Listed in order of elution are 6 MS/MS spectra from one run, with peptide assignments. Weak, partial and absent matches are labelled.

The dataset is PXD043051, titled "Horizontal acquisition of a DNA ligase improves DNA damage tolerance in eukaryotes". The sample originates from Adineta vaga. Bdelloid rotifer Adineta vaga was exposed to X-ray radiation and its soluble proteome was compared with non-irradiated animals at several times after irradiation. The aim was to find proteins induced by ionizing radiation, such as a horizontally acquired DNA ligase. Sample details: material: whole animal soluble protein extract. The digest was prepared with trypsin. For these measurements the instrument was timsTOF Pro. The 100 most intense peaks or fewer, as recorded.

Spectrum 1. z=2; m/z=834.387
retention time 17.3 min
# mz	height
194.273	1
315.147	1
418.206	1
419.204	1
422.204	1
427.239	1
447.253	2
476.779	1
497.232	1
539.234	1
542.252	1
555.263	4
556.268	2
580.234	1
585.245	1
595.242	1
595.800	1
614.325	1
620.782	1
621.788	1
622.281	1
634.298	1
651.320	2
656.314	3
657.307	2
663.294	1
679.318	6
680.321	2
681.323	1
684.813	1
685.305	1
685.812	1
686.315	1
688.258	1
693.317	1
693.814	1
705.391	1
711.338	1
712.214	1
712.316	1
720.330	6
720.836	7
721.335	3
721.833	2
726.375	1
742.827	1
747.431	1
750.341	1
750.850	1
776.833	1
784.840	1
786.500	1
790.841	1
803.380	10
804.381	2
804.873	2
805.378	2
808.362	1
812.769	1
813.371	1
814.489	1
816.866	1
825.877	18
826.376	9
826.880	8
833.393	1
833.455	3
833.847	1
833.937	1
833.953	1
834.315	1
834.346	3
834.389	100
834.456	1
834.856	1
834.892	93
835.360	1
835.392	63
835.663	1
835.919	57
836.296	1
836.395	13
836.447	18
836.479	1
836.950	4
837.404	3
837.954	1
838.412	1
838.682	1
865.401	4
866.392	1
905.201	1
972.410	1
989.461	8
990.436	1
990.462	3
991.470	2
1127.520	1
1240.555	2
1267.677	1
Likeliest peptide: VEAQNHWFTHNER
Match confidence: confident
Next best: none
Fragment ions: 834.389: p++, 834.892: p++ isotope, 835.392: p++ 2nd isotope, 825.877: p-NH3++, 803.380: y6+, 826.376: p-NH3++ isotope, 989.461: y7+, 826.880: p-NH3++ 2nd isotope, 720.836: y11++ isotope, 679.318: b6+, 720.330: y11++, 865.401: b7+, 555.263: y4+, 990.462: y7+ isotope, 656.314: y5+, 837.404: a7+, 721.335: y11++ 2nd isotope, 804.381: y6+ isotope, 556.268: y4+ isotope, 680.321: b6+ isotope, 651.320: a6+, 721.833: y11++ 3rd isotope, 805.378: y6+ 2nd isotope, 1240.555: y9+, 991.470: y7+ 2nd isotope, 684.813: y10++, 681.323: b6+ 2nd isotope, 784.840: y12++, 620.782: y9++, 838.412: a7+ isotope, 542.252: b5+, 711.338: y11-H2O++, 418.206: y3+

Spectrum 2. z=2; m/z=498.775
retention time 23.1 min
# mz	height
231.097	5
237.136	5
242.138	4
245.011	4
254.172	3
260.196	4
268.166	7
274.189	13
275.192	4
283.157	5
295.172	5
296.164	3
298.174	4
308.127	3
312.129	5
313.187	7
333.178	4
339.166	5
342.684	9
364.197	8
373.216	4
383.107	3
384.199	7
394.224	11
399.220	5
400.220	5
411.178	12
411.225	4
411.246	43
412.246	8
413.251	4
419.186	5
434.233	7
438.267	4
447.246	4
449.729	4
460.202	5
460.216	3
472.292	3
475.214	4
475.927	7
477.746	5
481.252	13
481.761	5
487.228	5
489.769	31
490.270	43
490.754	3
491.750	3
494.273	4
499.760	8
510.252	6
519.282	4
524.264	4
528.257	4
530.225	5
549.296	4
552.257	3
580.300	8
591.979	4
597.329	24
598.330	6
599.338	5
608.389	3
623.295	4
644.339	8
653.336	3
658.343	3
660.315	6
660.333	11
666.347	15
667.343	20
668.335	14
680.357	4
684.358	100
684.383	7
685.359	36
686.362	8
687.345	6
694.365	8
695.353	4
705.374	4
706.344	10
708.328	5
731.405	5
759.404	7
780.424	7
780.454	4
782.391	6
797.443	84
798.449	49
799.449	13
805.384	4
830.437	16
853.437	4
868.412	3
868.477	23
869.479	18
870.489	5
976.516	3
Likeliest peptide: QALSWHVR
Match confidence: confident
Next best: none
Fragment ions: 684.358: y5+, 797.443: y6+, 798.449: y6+ isotope, 411.246: y3+, 685.359: y5+ isotope, 489.769: p-H2O++, 597.329: y4+, 868.477: y7+, 667.343: y5-NH3+, 869.479: y7+ isotope, 666.347: y5-H2O+, 799.449: y6+ 2nd isotope, 274.189: y2+, 411.178: internal-SWH, 394.224: y3-NH3+, 706.344: b6-NH3+, 342.684: y5++, 580.300: y4-NH3+, 412.246: y3+ isotope, 686.362: y5+ 2nd isotope, 780.424: y6-NH3+, 313.187: b3+, 598.330: y4+ isotope, 400.220: b4+, 870.489: y7+ 2nd isotope, 237.136: internal-HV, 599.338: y4+ 2nd isotope, 295.172: b3-H2O+, 399.220: y6++, 413.251: y3+ 2nd isotope, 275.192: y2+ isotope, 524.264: internal-LSWH, 805.384: b7-NH3+, 296.164: b3-NH3+

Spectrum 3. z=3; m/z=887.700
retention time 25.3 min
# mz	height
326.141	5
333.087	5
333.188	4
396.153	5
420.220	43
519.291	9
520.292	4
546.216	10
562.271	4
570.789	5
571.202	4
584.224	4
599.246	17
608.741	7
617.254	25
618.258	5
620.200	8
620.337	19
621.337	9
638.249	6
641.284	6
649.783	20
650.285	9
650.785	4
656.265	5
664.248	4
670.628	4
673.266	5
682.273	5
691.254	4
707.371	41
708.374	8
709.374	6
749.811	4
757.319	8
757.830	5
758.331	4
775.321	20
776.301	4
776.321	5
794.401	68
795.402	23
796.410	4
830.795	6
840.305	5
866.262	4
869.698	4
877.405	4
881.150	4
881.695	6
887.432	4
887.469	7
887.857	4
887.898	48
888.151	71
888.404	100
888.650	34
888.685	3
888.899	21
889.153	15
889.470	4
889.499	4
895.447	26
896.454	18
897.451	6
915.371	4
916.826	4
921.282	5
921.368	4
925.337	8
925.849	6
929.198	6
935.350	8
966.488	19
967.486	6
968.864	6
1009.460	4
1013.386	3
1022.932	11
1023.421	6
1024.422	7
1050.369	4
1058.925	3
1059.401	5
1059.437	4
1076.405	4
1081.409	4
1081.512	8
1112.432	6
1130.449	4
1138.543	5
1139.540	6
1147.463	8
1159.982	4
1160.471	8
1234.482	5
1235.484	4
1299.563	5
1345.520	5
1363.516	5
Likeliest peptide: GGTQSDAGTGDEASEC[Carbamidomethyl]GDAASSTVSTSR
Match confidence: probable
Next best: none
Fragment ions: 895.447: y9+, 617.254: b7+, 649.783: y13++, 775.321: b9+, 966.488: y10+, 896.454: y9+ isotope, 599.246: b7-H2O+, 1022.932: y21++, 546.216: b6+, 650.285: y13++ isotope, 1147.463: b13+, 1081.512: y11+, 757.319: b9-H2O+, 1139.540: y12+ isotope, 897.451: y9+ 2nd isotope, 967.486: y10+ isotope, 881.695: p-H2O+++, 641.284: y13-NH3++, 1363.516: b15+, 1059.401: b12-NH3+, 656.265: b8-H2O+, 1345.520: b15-H2O+, 333.087: internal-C[Carbamidomethyl]GD, 776.321: b9+ isotope, 1234.482: b14+, 1138.543: y12+, 326.141: b4-H2O+, 618.258: b7+ isotope, 915.371: y18++, 1076.405: b12+, 650.785: y13++ 2nd isotope, 1235.484: b14+ isotope

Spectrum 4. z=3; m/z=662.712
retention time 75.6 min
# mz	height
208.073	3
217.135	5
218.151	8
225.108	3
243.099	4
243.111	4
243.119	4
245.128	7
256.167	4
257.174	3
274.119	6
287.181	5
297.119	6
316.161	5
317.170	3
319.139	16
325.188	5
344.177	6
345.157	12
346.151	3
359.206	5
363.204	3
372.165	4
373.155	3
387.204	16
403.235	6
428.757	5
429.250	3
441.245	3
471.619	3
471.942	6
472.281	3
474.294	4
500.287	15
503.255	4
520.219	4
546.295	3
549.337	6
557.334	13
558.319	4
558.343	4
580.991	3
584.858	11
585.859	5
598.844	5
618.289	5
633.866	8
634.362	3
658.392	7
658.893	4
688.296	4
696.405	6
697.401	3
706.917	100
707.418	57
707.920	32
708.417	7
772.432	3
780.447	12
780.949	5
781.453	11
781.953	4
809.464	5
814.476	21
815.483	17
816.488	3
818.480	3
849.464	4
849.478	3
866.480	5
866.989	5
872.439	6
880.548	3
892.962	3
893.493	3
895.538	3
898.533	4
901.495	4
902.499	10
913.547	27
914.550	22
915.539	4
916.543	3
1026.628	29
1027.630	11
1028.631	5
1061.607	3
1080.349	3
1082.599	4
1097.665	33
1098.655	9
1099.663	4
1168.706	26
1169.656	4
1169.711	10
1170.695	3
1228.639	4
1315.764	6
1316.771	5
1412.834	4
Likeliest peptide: AIANGFPFAAIVTRPEIAK
Match confidence: confident
Next best: none
Fragment ions: 706.917: y13++, 707.418: y13++ isotope, 1097.665: y10+, 707.920: y13++ 2nd isotope, 1026.628: y9+, 913.547: y8+, 1168.706: y11+, 914.550: y8+ isotope, 814.476: y7+, 815.483: y7+ isotope, 387.204: internal-PFAA, 319.139: internal-NGF, 500.287: internal-PFAAI, 557.334: y5+, 780.447: y14++, 584.858: y11++, 1027.630: y9+ isotope, 1169.711: y11+ isotope, 218.151: y2+, 658.392: y12++, 245.128: internal-FP, 708.417: y13++ 3rd isotope, 696.405: y6-NH3+, 872.439: b9-NH3+, 549.337: y10++, 403.235: internal-FAAI, 1315.764: y12+, 1316.771: y12+ isotope, 217.135: internal-FP-CO, 780.949: y14++ isotope, 1028.631: y9+ 2nd isotope, 243.111: internal-ANG, 1412.834: y13+, 658.893: y12++ isotope, 901.495: y17++, 256.167: b3+, 816.488: y7+ 2nd isotope, 895.538: y8-H2O+

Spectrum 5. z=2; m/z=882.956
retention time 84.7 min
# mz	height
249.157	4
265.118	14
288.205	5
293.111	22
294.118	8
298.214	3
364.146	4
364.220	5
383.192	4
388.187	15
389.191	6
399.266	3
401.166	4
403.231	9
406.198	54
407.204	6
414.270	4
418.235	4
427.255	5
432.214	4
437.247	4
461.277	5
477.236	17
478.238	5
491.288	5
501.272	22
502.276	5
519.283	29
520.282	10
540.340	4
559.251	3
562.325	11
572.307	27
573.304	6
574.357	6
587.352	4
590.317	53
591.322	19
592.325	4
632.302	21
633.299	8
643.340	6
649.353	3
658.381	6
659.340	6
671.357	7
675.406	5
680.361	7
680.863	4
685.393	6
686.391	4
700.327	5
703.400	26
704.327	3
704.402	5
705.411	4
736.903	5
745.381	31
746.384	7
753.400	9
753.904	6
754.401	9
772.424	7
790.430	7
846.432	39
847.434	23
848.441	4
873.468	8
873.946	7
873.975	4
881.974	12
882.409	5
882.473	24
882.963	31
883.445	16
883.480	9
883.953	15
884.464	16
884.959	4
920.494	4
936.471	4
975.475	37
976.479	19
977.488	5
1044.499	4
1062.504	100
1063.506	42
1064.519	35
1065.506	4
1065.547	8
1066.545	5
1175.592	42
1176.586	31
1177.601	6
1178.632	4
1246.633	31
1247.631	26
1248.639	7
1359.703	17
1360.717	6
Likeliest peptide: EYLIALSETLNDDLR
Match confidence: possible
Next best: EYLLALSETLNDDLR (possible)
Fragment ions (first sequence): 1062.504: y9+, 406.198: b3+, 590.317: b5+, 1175.592: y10+, 1063.506: y9+ isotope, 846.432: y7+, 975.475: y8+, 1176.586: y10+ isotope, 1246.633: y11+, 745.381: y6+, 519.283: b4+, 572.307: b5-H2O+, 703.400: b6+, 1247.631: y11+ isotope, 847.434: y7+ isotope, 293.111: b2+, 501.272: b4-H2O+, 632.302: y5+, 976.479: y8+ isotope, 591.322: b5+ isotope, 1359.703: y12+, 388.187: b3-H2O+, 265.118: a2+, 562.325: a5+, 520.282: b4+ isotope, 403.231: y3+, 633.299: y5+ isotope, 790.430: b7+, 1248.639: y11+ 2nd isotope, 680.361: y12++, 671.357: y12-H2O++, 746.384: y6+ isotope, 772.424: b7-H2O+, 873.946: p-H2O++, 685.393: b6-H2O+, 1360.717: y12+ isotope, 389.191: b3-H2O+ isotope, 407.204: b3+ isotope, 704.402: b6+ isotope, 736.903: y13++, 675.406: a6+, 977.488: y8+ 2nd isotope, 288.205: y2+, 491.288: a4+, 461.277: internal-YLIA, 502.276: b4-H2O+ isotope, 1044.499: y9-H2O+, 680.863: y12++ isotope, 705.411: b6+ 2nd isotope, 848.441: y7+ 2nd isotope, 592.325: b5+ 2nd isotope, 686.391: b6-H2O+ isotope, 298.214: internal-LIA

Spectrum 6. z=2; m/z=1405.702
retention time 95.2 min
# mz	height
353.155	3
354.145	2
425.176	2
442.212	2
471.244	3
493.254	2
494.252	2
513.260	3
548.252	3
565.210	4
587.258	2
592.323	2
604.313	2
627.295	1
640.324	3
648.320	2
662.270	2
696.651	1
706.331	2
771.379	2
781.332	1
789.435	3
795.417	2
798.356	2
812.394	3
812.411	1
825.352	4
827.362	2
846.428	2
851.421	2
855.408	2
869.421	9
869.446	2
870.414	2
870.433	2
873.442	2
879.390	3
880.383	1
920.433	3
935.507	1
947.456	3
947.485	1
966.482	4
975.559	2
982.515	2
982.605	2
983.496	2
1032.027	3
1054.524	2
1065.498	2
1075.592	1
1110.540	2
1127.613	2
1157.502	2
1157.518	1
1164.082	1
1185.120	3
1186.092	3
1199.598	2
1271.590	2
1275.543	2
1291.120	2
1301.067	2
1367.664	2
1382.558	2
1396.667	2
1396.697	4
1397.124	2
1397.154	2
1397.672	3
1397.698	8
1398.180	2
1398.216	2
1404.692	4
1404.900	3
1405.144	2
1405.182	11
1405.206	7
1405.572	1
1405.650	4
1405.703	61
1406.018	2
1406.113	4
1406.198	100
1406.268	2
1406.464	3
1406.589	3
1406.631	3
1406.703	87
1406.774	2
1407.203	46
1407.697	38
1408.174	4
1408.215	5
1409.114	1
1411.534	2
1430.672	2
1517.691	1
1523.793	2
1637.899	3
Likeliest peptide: QQNAAGGGGTANFLTGAALGALGGYVFGNR
Match confidence: probable
Next best: none
Fragment ions: 1406.198: p++ isotope, 1405.703: p++, 869.421: y8+, 825.352: b10-NH3+, 1396.697: p-H2O++, 353.155: b3-H2O+, 1185.120: y26++, 493.254: y4+, 425.176: b4-NH3+, 1523.793: y16+, 354.145: b3-NH3+, 1157.502: b13-NH3+, 442.212: b4+, 982.515: y9+, 592.323: y5+, 812.411: y7+, 627.295: b7+